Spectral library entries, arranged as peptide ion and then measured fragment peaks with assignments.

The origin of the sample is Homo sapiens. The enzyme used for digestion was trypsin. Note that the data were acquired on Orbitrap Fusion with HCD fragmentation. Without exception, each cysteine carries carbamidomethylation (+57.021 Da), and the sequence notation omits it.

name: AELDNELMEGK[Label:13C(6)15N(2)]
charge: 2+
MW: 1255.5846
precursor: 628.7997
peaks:
120.08 | 1311,
136.07 | 684,
137.12 | 1030 (y1-H2O),
155.08 | 1798,
159.11 | 2093,
169.10 | 1313,
173.09 | 7187 (a2),
183.15 | 902,
197.09 | 1175,
201.09 | 5253 (b2),
201.12 | 810,
202.08 | 1808,
210.02 | 1350,
211.14 | 1088,
212.15 | 3117 (y2),
214.12 | 2912,
215.14 | 839,
230.11 | 761,
273.12 | 767,
283.14 | 1908,
288.20 | 995,
290.13 | 887,
301.15 | 1445,
323.18 | 2961 (y3-H2O),
327.13 | 1030,
327.17 | 1374,
340.19 | 2495,
341.19 | 2773 (y3),
344.16 | 1942,
354.18 | 938,
355.16 | 705,
359.12 | 977 (int(DNE)),
379.23 | 1174,
465.30 | 857,
471.24 | 2737,
472.23 | 4187 (y4),
473.22 | 809,
483.24 | 2402,
500.27 | 7363,
508.28 | 1744,
545.27 | 798,
571.31 | 1120,
585.32 | 2829 (y5),
617.33 | 771,
639.33 | 2619,
651.34 | 2334,
668.36 | 9999,
696.34 | 740,
714.36 | 1191 (y6),
786.41 | 1039,
797.42 | 698,
798.41 | 1372,
811.38 | 823 (y7-NH3),
812.38 | 861 (y7-NH3 13C),
815.43 | 3740,
828.40 | 2768 (y7),
886.47 | 2668,
943.43 | 4877 (y8),
954.40 | 699,
956.54 | 696,
957.51 | 1704,
1044.54 | 2486,
1056.51 | 4130 (y9),
1079.58 | 959
//
Certainty: confident, 99%

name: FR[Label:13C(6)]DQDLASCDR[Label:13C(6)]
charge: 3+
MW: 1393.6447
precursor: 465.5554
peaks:
133.30 | 1232,
141.17 | 1139,
142.32 | 1410,
142.34 | 1186,
142.40 | 1526,
170.18 | 1478,
181.14 | 1504 (y1),
185.13 | 1477 (int(LA)),
210.02 | 2203,
232.21 | 1549,
242.15 | 1814,
258.10 | 1533,
358.03 | 1542,
399.26 | 2223,
456.20 | 2169 (y3),
543.23 | 5458 (y4),
553.28 | 2158 (b4),
614.27 | 6396 (y5),
668.31 | 9999 (b5),
725.00 | 2058,
781.39 | 2325 (b6),
1084.19 | 2342,
1322.85 | 1781
//
Certainty: confident, 99%

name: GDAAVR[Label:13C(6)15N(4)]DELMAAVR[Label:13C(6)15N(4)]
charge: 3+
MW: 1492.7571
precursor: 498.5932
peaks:
120.08 | 3039,
123.53 | 1387,
127.05 | 2939,
135.40 | 1745,
136.08 | 1477,
140.45 | 1289,
143.18 | 1881,
143.21 | 1721,
143.23 | 2136,
143.27 | 1503,
143.28 | 1443,
143.30 | 1814,
143.33 | 1687,
143.37 | 1327,
158.84 | 1693,
171.81 | 1795,
172.17 | 7153,
185.13 | 3105 (y1),
199.18 | 2805,
210.02 | 5668,
222.05 | 1660,
235.74 | 2114,
243.84 | 2023,
266.45 | 1918,
327.20 | 6332,
355.23 | 2215 (y3),
397.85 | 3071,
426.27 | 7582 (y4),
446.46 | 2198,
456.28 | 3249,
556.25 | 3029,
557.31 | 4077 (y5),
590.32 | 3003 (y10 2+),
603.35 | 4365,
606.02 | 1835,
625.84 | 4826 (y11 2+),
661.36 | 9999 (y12 2+),
670.40 | 2820 (y6),
679.35 | 5571,
770.35 | 8778,
778.41 | 3088,
824.38 | 4467 (b8)
//
Certainty: confident, 99%